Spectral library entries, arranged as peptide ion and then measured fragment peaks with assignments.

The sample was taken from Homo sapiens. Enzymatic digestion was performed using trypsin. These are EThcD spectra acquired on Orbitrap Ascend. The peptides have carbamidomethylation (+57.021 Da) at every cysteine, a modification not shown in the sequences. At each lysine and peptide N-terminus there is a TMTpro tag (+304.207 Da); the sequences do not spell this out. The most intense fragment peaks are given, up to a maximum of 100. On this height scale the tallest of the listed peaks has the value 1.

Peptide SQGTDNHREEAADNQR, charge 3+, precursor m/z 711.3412
125.701   0.20, 135.521   0.22, 137.927   0.21, 146.088   0.25,
181.286   0.22, 181.779   0.24, 213.633   0.20, 224.835   0.22,
226.725   0.19, 226.824   0.21, 227.197   0.19, 227.399   0.21,
326.911   0.22, 369.366   0.21, 409.274   0.34 "c1", 443.381   0.21,
594.354   0.42 "c3", 658.304   0.52 "z6", 673.374   1.00, 695.402   0.47 "c4",
799.688   0.24, 858.833   0.21, 858.908   0.24, 924.471   0.30 "c6",
980.541   0.28, 1010.066   0.27, 1010.564   0.40, 1217.628   0.27 "c8",
1263.091   0.28, 1314.778   0.24, 1323.596   0.29 "z11", 1539.663   0.32 "z13",
1540.681   0.34 "z13+H", 1724.743   0.52 "z15", 1725.753   0.61 "z15+H", 1732.809   0.53 "c13",
1767.432   0.27, 1812.786   0.46, 1847.865   0.45
Match confidence: almost certain

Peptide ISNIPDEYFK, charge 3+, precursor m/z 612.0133
116.526   0.07, 116.616   0.08, 119.509   0.07, 119.517   0.14,
119.524   0.16, 120.081   0.08 "F immonium", 120.801   0.07, 136.076   0.14 "Y immonium",
149.165   0.08, 151.526   0.07, 154.924   0.08, 213.086   0.08 "PD internal",
225.798   0.08, 230.114   0.12, 239.095   0.22, 298.821   0.07,
299.063   0.16, 301.062   0.09, 302.405   0.07, 312.957   0.08,
318.885   0.09, 342.130   0.23 "PDE internal", 355.070   0.94, 355.198   0.23,
356.069   0.43, 357.067   1.00, 383.192   0.34, 435.302   0.08 "z1",
451.320   0.29 "y1", 456.247   0.10, 466.231   0.40, 484.241   0.69,
505.192   0.08 "PDEY internal", 522.357   0.37 "c2", 533.091   0.07, 551.790   0.24 "y6^2",
579.126   0.13, 582.369   0.09 "z2", 594.288   0.38, 598.388   0.58 "y2",
619.373   0.15 "b3", 636.401   0.25 "c3", 732.458   0.73 "b4", 745.432   0.32 "z3",
761.451   0.10 "y3", 846.540   0.14 "c5", 874.474   0.57 "z4", 933.965   0.09,
955.550   0.08, 961.564   0.72 "c6", 1073.578   0.15 "b7", 1090.605   0.48 "c7",
1199.640   0.21 "z7", 1209.662   0.10, 1253.668   0.14 "c8", 1293.467   0.08,
1313.689   0.24 "z8", 1314.683   0.40 "z8+H", 1357.720   0.09, 1400.736   0.20 "c9",
1499.458   0.10, 1514.802   0.29, 1529.819   0.29, 1602.857   0.13,
1604.860   0.29, 1772.894   0.08
Match confidence: almost certain